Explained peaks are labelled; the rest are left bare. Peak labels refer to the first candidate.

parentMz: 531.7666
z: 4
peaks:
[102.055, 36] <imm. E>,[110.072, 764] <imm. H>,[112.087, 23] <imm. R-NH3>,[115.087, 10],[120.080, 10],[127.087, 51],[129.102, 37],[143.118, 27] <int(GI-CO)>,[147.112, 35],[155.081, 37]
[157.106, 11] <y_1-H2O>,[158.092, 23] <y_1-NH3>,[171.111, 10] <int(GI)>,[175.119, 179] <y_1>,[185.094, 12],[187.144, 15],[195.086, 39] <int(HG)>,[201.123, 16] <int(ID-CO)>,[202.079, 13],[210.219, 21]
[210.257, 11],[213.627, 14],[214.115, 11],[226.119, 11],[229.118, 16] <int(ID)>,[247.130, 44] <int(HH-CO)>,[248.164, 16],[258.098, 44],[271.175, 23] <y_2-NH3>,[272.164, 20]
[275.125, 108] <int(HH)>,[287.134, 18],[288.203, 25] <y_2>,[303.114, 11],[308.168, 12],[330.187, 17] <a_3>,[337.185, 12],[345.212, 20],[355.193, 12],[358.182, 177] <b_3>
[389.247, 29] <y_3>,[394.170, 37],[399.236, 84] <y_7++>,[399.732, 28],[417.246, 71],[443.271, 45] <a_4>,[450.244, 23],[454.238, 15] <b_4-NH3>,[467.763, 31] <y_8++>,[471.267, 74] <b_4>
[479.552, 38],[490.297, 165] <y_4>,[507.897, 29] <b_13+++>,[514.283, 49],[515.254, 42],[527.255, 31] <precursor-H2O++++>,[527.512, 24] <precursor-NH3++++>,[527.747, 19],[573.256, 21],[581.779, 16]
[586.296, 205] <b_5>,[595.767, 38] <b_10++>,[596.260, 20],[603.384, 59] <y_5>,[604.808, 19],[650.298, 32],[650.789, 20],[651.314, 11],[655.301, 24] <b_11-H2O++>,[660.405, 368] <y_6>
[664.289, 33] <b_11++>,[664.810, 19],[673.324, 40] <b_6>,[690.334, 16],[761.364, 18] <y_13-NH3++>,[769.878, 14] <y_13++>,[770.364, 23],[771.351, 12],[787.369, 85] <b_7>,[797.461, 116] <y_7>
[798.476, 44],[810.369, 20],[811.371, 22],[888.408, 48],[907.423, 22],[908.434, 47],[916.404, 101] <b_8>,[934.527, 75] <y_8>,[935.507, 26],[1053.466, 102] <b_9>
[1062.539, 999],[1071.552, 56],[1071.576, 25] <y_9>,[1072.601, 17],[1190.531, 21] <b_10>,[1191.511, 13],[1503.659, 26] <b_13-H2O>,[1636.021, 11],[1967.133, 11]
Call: RSNIDSNEHHHHGITTIR, almost certain, 99%
Modifications: none | Molecular formula: C87H138N34O29 | Calculated mass: 2123.0369 Da | Backbone bonds with an ion: 15 of 17 | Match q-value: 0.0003 | From protein: Phospholipid phosphatase-related protein type 4 (Plppr4, G3V864) | Species: Rattus norvegicus

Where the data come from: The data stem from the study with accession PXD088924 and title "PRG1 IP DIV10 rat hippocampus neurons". The sample was prepared from Rattus norvegicus. The sample: material: primary hippocampal neurons, immunoprecipitate; time: 10 days in vitro. Protease for the digest: trypsin. Spectra from Q Exactive HF-X. Charge deconvolution was applied to those fragments whose charge was readable.